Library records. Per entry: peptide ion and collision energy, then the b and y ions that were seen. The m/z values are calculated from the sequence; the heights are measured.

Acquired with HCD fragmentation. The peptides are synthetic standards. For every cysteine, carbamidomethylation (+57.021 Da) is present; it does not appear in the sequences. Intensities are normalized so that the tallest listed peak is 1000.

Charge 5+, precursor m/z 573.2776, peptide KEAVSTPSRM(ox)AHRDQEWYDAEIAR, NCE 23
Masse 175.119 Int. 166 [y1]
Masse 180.124 Int. 48 [y3(2+)]
Masse 246.156 Int. 357 [y2]
Masse 280.164 Int. 122 [y5(2+)]
Masse 337.677 Int. 40 [y6(2+)]
Masse 359.240 Int. 700 [y3]
Masse 419.209 Int. 53 [y7(2+)]
Masse 488.283 Int. 659 [y4]
Masse 528.263 Int. 73 [b14(3+)]
Masse 552.279 Int. 122 [b10(2+)]
Masse 559.320 Int. 514 [y5]
Masse 576.770 Int. 1000 [y9(2+)]
Masse 613.964 Int. 506 [b16(3+)]
Masse 616.330 Int. 89 [b6]
Masse 656.327 Int. 100 [b12(2+)]
Masse 674.347 Int. 675 [y6]
Masse 675.990 Int. 826 [b17(3+)]
Masse 730.345 Int. 270 [b18(3+)]
Masse 768.687 Int. 651 [b19(3+)]
Masse 783.366 Int. 66 [y19(3+)]
Masse 792.366 Int. 281 [b20(3+)]
Masse 837.410 Int. 109 [y7]

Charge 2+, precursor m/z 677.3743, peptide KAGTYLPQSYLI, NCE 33
Masse 132.102 Int. 143 [y1]
Masse 200.139 Int. 24 [b2]
Masse 245.186 Int. 411 [y2]
Masse 358.208 Int. 27 [b4]
Masse 366.208 Int. 31 [b7(2+)]
Masse 430.237 Int. 53 [b8(2+)]
Masse 473.753 Int. 113 [b9(2+)]
Masse 521.272 Int. 118 [b5]
Masse 634.356 Int. 1000 [b6]
Masse 720.393 Int. 120 [y6]
Masse 731.409 Int. 87 [b7]
Masse 859.467 Int. 194 [b8]
Masse 946.499 Int. 484 [b9]
Masse 1109.563 Int. 538 [b10]
Masse 1222.647 Int. 91 [b11]

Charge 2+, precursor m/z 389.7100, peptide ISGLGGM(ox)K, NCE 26
Masse 147.113 Int. 534 [y1]
Masse 201.123 Int. 222 [b2]
Masse 258.145 Int. 79 [b3]
Masse 294.148 Int. 21 [y2]
Masse 351.170 Int. 22 [y3]
Masse 408.191 Int. 195 [y4]
Masse 521.275 Int. 66 [y5]
Masse 578.297 Int. 510 [y6]
Masse 665.329 Int. 1000 [y7]

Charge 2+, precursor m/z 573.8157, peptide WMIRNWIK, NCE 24
Masse 147.113 Int. 695 [y1]
Masse 260.197 Int. 181 [y2]
Masse 318.127 Int. 112 [b2]
Masse 415.256 Int. 149 [y6(2+)]
Masse 431.211 Int. 17 [b3]
Masse 444.221 Int. 312 [b6(2+)]
Masse 446.276 Int. 27 [y3]
Masse 480.776 Int. 88 [y7(2+)]
Masse 500.763 Int. 80 [b7(2+)]
Masse 560.319 Int. 24 [y4]
Masse 587.312 Int. 45 [b4]
Masse 701.355 Int. 53 [b5]
Masse 716.420 Int. 55 [y5]
Masse 829.504 Int. 274 [y6]
Masse 887.435 Int. 553 [b6]
Masse 960.545 Int. 101 [y7]
Masse 1000.519 Int. 1000 [b7]

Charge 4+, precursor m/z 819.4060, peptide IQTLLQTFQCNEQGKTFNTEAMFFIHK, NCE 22
Masse 147.113 Int. 69 [y1]
Masse 242.150 Int. 1000 [b2]
Masse 284.172 Int. 53 [y2]
Masse 343.198 Int. 327 [b3]
Masse 411.720 Int. 49 [y6(2+)]
Masse 447.239 Int. 38 [y7(2+)]
Masse 456.282 Int. 266 [b4]
Masse 511.760 Int. 32 [y8(2+)]
Masse 544.324 Int. 87 [y4]
Masse 562.284 Int. 45 [y9(2+)]
Masse 569.366 Int. 231 [b5]
Masse 619.305 Int. 28 [y10(2+)]
Masse 643.317 Int. 20 [y16(3+)]
Masse 681.332 Int. 24 [y17(3+)]
Masse 691.393 Int. 97 [y5]
Masse 697.424 Int. 96 [b6]
Masse 734.675 Int. 75 [y18(3+)]
Masse 743.363 Int. 93 [y12(2+)]
Masse 777.361 Int. 164 [y19(3+)]
Masse 807.411 Int. 127 [y13(2+)]
Masse 822.433 Int. 123 [y6]
Masse 826.384 Int. 221 [y20(3+)]
Masse 835.922 Int. 86 [y14(2+)]
Masse 860.067 Int. 347 [y21(3+)]
Masse 893.470 Int. 206 [y7]
Masse 899.951 Int. 69 [y15(2+)]
Masse 902.753 Int. 464 [y22(3+)]
Masse 940.448 Int. 510 [y23(3+)]
Masse 964.472 Int. 92 [y16(2+)]
Masse 978.142 Int. 255 [y24(3+)]
Masse 1011.825 Int. 916 [y25(3+)]
Masse 1019.507 Int. 41 [b17(2+)]
Masse 1021.494 Int. 103 [y17(2+)]
Masse 1022.513 Int. 129 [y8]
Masse 1054.511 Int. 80 [y26(3+)]
Masse 1101.509 Int. 129 [y18(2+)]
Masse 1123.560 Int. 53 [y9]
Masse 1165.538 Int. 55 [y19(2+)]
Masse 1237.603 Int. 53 [y10]
Masse 1239.073 Int. 64 [y20(2+)]
Masse 1289.596 Int. 77 [y21(2+)]

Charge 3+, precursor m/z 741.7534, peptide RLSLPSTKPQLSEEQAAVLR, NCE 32
Masse 175.119 Int. 195 [y1]
Masse 270.192 Int. 24 [b2]
Masse 288.203 Int. 87 [y2]
Masse 357.224 Int. 47 [b3]
Masse 387.271 Int. 62 [y3]
Masse 458.309 Int. 114 [y4]
Masse 470.309 Int. 438 [b4]
Masse 490.798 Int. 145 [b9(2+)]
Masse 529.346 Int. 140 [y5]
Masse 554.827 Int. 63 [b10(2+)]
Masse 567.361 Int. 23 [b5]
Masse 611.369 Int. 103 [b11(2+)]
Masse 622.336 Int. 23 [y11(2+)]
Masse 654.393 Int. 191 [b6]
Masse 654.885 Int. 29 [b12(2+)]
Masse 657.404 Int. 197 [y6]
Masse 670.862 Int. 670 [y12(2+)]
Masse 719.407 Int. 51 [b13(2+)]
Masse 734.910 Int. 100 [y13(2+)]
Masse 755.441 Int. 464 [b7]
Masse 783.928 Int. 53 [b14(2+)]
Masse 786.447 Int. 253 [y7]
Masse 847.957 Int. 36 [b15(2+)]
Masse 877.476 Int. 49 [y16(2+)]
Masse 883.536 Int. 1000 [b8]
Masse 915.489 Int. 256 [y8]
Masse 918.994 Int. 43 [b17(2+)]
Masse 968.529 Int. 31 [b18(2+)]
Masse 1002.521 Int. 726 [y9]
Masse 1034.076 Int. 14 [y19(2+)]
Masse 1115.605 Int. 444 [y10]
Masse 1243.664 Int. 131 [y11]
Masse 1340.717 Int. 466 [y12]
Masse 1468.812 Int. 13 [y13]

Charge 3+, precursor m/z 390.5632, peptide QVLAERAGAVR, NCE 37
Masse 175.119 Int. 687 [y1]
Masse 228.134 Int. 61 [b2]
Masse 315.196 Int. 197 [y6(2+)]
Masse 345.224 Int. 73 [y3]
Masse 379.717 Int. 203 [y7(2+)]
Masse 402.246 Int. 154 [y4]
Masse 415.236 Int. 1000 [y8(2+)]
Masse 471.778 Int. 607 [y9(2+)]
Masse 473.283 Int. 271 [y5]
Masse 521.312 Int. 143 [y10(2+)]

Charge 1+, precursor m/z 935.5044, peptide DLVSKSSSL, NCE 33
Masse 219.134 Int. 78 [y2]
Masse 229.118 Int. 1000 [b2]
Masse 328.187 Int. 550 [b3]
Masse 393.198 Int. 38 [y4]
Masse 415.219 Int. 319 [b4]
Masse 521.293 Int. 417 [y5]
Masse 543.314 Int. 91 [b5]
Masse 608.325 Int. 592 [y6]
Masse 630.346 Int. 393 [b6]
Masse 707.393 Int. 117 [y7]
Masse 717.378 Int. 119 [b7]
Masse 804.410 Int. 47 [b8]
Masse 820.477 Int. 37 [y8]

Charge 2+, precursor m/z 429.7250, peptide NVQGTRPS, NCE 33
Masse 203.103 Int. 577 [y2]
Masse 214.119 Int. 138 [b2]
Masse 342.177 Int. 141 [b3]
Masse 517.273 Int. 691 [y5]
Masse 645.331 Int. 1000 [y6]

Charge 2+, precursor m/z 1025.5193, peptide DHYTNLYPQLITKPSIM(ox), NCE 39
Masse 166.053 Int. 134 [y1]
Masse 253.093 Int. 1000 [b2]
Masse 279.137 Int. 125 [y2]
Masse 366.169 Int. 31 [y3]
Masse 416.156 Int. 448 [b3]
Masse 463.222 Int. 322 [y4]
Masse 517.204 Int. 99 [b4]
Masse 591.317 Int. 66 [y5]
Masse 631.247 Int. 151 [b5]
Masse 692.365 Int. 32 [y6]
Masse 744.331 Int. 224 [b6]
Masse 805.449 Int. 12 [y7]
Masse 907.394 Int. 88 [b7]
Masse 1132.506 Int. 13 [b9]
Masse 1143.644 Int. 23 [y10]
Masse 1245.590 Int. 7 [b10]

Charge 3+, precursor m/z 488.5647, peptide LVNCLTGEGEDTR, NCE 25
Masse 175.119 Int. 320 [y1]
Masse 213.160 Int. 243 [b2]
Masse 327.203 Int. 97 [b3]
Masse 391.194 Int. 387 [y3]
Masse 487.233 Int. 251 [b4]
Masse 520.236 Int. 227 [y4]
Masse 577.258 Int. 1000 [y5]
Masse 600.317 Int. 161 [b5]
Masse 701.365 Int. 130 [b6]
Masse 706.300 Int. 192 [y6]
Masse 763.322 Int. 622 [y7]
Masse 864.369 Int. 227 [y8]

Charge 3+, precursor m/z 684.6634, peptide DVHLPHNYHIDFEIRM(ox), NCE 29
Masse 166.053 Int. 57 [y1]
Masse 322.154 Int. 19 [y2]
Masse 352.162 Int. 717 [b3]
Masse 407.204 Int. 44 [b7(2+)]
Masse 435.238 Int. 72 [y3]
Masse 465.246 Int. 295 [b4]
Masse 488.735 Int. 33 [b8(2+)]
Masse 538.763 Int. 113 [y8(2+)]
Masse 557.265 Int. 145 [b9(2+)]
Masse 564.281 Int. 34 [y4]
Masse 613.807 Int. 27 [b10(2+)]
Masse 620.295 Int. 30 [y9(2+)]
Masse 671.320 Int. 82 [b11(2+)]
Masse 677.316 Int. 63 [y10(2+)]
Masse 711.349 Int. 93 [y5]
Masse 745.846 Int. 193 [y11(2+)]
Masse 794.372 Int. 1000 [y12(2+)]
Masse 809.376 Int. 36 [b13(2+)]
Masse 813.400 Int. 32 [b7]
Masse 826.376 Int. 189 [y6]
Masse 850.914 Int. 168 [y13(2+)]
Masse 919.444 Int. 48 [y14(2+)]
Masse 939.460 Int. 136 [y7]
Masse 976.464 Int. 46 [b8]
Masse 1076.519 Int. 44 [y8]

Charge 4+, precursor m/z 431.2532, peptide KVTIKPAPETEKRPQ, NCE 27
Masse 147.076 Int. 14 [y1]
Masse 228.171 Int. 33 [b2]
Masse 244.129 Int. 60 [y2]
Masse 264.666 Int. 40 [y4(2+)]
Masse 279.185 Int. 3 [b8(3+)]
Masse 285.702 Int. 12 [b5(2+)]
Masse 328.842 Int. 21 [y8(3+)]
Masse 329.188 Int. 10 [y5(2+)]
Masse 329.218 Int. 37 [b3]
Masse 334.229 Int. 16 [b6(2+)]
Masse 369.747 Int. 26 [b7(2+)]
Masse 379.711 Int. 151 [y6(2+)]
Masse 384.872 Int. 772 [y10(3+)]
Masse 400.230 Int. 59 [y3]
Masse 418.274 Int. 8 [b8(2+)]
Masse 427.570 Int. 68 [y11(3+)]
Masse 442.302 Int. 173 [b4]
Masse 444.233 Int. 19 [y7(2+)]
Masse 465.265 Int. 12 [y12(3+)]
Masse 482.795 Int. 24 [b9(2+)]
Masse 492.759 Int. 1000 [y8(2+)]
Masse 493.628 Int. 13 [b13(3+)]
Masse 498.947 Int. 210 [y13(3+)]
Masse 525.979 Int. 57 [b14(3+)]
Masse 528.278 Int. 171 [y9(2+)]
Masse 531.970 Int. 317 [y14(3+)]
Masse 533.319 Int. 9 [b10(2+)]
Masse 570.397 Int. 61 [b5]
Masse 576.804 Int. 913 [y10(2+)]
Masse 597.840 Int. 4 [b11(2+)]
Masse 640.852 Int. 59 [y11(2+)]
Masse 657.368 Int. 38 [y5]
Masse 697.394 Int. 16 [y12(2+)]
Masse 738.487 Int. 3 [b7]
Masse 747.917 Int. 14 [y13(2+)]
Masse 758.416 Int. 57 [y6]
Masse 887.458 Int. 16 [y7]
Masse 984.511 Int. 58 [y8]
Masse 1055.548 Int. 6 [y9]
Masse 1152.601 Int. 6 [y10]

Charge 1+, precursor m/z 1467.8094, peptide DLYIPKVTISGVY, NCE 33
Masse 182.081 Int. 9 [y1]
Masse 229.118 Int. 285 [b2]
Masse 392.182 Int. 1000 [b3]
Masse 425.203 Int. 17 [y4]
Masse 505.266 Int. 156 [b4]
Masse 602.318 Int. 19 [b5]
Masse 639.335 Int. 29 [y6]
Masse 730.413 Int. 32 [b6]
Masse 829.482 Int. 420 [b7]
Masse 866.498 Int. 24 [y8]
Masse 930.529 Int. 136 [b8]
Masse 963.551 Int. 696 [y9]
Masse 1043.614 Int. 59 [b9]
Masse 1076.635 Int. 43 [y10]
Masse 1130.646 Int. 20 [b10]
Masse 1286.735 Int. 49 [b12]